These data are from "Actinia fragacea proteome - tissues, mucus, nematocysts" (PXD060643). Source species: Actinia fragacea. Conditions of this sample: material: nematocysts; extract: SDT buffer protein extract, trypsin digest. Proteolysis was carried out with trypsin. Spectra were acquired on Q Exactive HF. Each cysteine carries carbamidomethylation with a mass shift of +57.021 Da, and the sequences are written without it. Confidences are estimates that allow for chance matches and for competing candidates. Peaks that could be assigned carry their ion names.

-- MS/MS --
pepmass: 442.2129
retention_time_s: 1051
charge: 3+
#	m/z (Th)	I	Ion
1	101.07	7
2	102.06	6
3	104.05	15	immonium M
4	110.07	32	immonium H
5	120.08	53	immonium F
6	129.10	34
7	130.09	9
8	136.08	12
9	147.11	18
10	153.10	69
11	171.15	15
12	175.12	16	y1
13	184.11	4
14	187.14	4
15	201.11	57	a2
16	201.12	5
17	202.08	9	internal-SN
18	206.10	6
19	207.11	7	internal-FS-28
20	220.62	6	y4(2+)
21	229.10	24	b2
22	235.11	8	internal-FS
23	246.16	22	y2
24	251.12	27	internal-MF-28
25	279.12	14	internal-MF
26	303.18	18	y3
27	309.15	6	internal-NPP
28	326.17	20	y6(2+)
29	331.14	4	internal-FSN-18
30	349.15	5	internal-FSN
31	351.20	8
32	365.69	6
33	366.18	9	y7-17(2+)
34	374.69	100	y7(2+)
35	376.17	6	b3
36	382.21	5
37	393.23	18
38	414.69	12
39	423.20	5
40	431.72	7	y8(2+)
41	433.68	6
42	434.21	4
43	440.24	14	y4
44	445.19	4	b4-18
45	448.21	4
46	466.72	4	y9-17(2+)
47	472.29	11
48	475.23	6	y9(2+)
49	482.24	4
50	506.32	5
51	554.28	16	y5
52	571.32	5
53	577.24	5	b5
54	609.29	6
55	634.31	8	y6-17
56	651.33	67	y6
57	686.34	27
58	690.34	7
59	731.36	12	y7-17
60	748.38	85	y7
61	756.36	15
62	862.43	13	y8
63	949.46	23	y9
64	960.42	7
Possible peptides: {"PMFSNPPNHGAR": 0.99}
Chemical formula: C57H85N19O16S
Precursor error: +2.0 ppm
Backbone bonds with an ion: 10 of 11
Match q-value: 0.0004
Neutral mass: 1323.617 Da
Order not fixed by the main ion series: P1-M2